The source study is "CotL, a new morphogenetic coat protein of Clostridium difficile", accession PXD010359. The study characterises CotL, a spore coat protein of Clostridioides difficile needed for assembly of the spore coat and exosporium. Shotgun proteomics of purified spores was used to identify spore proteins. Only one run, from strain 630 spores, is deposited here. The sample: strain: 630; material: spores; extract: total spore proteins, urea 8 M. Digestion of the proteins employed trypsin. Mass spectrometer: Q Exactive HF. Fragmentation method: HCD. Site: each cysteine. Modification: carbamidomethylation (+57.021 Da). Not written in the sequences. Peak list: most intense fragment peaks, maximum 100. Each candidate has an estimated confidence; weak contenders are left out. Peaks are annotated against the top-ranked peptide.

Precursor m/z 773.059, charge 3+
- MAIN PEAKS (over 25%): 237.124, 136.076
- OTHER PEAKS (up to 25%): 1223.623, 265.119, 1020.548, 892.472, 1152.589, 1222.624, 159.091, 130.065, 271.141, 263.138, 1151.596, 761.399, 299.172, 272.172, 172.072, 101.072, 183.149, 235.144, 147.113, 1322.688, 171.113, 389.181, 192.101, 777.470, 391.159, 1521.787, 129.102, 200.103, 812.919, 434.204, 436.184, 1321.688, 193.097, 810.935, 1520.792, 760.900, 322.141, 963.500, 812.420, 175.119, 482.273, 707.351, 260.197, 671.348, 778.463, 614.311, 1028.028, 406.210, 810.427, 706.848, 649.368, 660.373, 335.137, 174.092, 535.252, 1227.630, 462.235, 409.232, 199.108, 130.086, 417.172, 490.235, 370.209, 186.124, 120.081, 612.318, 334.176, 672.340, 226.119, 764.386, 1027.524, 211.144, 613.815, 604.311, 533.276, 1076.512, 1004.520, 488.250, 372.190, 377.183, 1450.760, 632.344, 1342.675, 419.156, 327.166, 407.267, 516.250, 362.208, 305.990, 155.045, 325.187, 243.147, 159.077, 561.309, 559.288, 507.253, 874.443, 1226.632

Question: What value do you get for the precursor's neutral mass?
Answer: The expression (m/z − 1.00728) × 3 evaluates to 2316.155 Da.

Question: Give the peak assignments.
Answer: 147.11 (y1 +K), 260.20 (y2 +I), 407.27 (y3 +F), 649.37 (y5 +NQ), 325.19 (y5++), 777.47 (y6 +K), 482.27 (y8++ +AD), 1020.55 (y9 +G), 1151.60 (y10 +M), 1222.62 (y11 +A), 1321.69 (y12 +V), 1520.79 (y14 +AQ), 760.90 (y14++), 810.43 (y15++ +V), 265.12 (b2 +TY), 322.14 (b3 +G), 436.18 (b4 +N), 535.25 (b5 +V), 129.10 (y1-H2O), 130.09 (y1-NH3), 632.34 (y5-NH3), 419.16 (b4-NH3), 237.12 (a2), 171.11 (internal VA), 172.07 (internal GN), 200.10 (internal AQ), 235.14 (internal VY-CO), 243.15 (internal KN), 263.14 (internal VY), 271.14 (internal GNV), 299.17 (internal VAQ), 334.18 (internal YVA), 335.14 (internal YGN), 362.21 (internal VYV), 370.21 (internal AQVA), 372.19 (internal GADK), 377.18 (internal NVY), 434.20 (internal YGNV), 462.24 (internal YVAQ), 101.07 (immonium Q), 120.08 (immonium F), 136.08 (immonium Y), 810.94 (y15++ M+1), 1223.62 (y11 M+1), 1322.69 (y12 M+1), 1521.79 (y14 M+1)

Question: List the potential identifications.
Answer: TYGNVYVAQVAMGADKNQFIK - firm, 99%

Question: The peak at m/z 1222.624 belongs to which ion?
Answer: mz=1222.624; ion=y11; description=the last 11 residues (AMGADKNQFIK), charge 1+